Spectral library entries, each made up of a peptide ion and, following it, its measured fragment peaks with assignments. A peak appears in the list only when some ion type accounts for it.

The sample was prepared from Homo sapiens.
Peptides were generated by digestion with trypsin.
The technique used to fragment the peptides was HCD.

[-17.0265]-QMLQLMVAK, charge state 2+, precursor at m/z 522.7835
129.103 19 y1-H2O
130.086 13 y1-NH3
147.113 32 y1
200.139 12 y2-H2O
218.150 57 y2
242.150 46 int(LQ)
243.080 6 b2
245.132 15 int(ML)
317.218 41 y3
328.169 15 a3
344.199 6 int(LMV)
356.163 41 b3
373.190 26 int(MLQ)
393.232 4 y7-NH3^2+
448.258 45 y4
484.222 32 b4
561.344 100 y5
597.306 27 b5
672.377 45 y6-NH3
689.401 42 y6
785.457 5 y7-NH3
802.489 13 y7
Probability correct: 0.99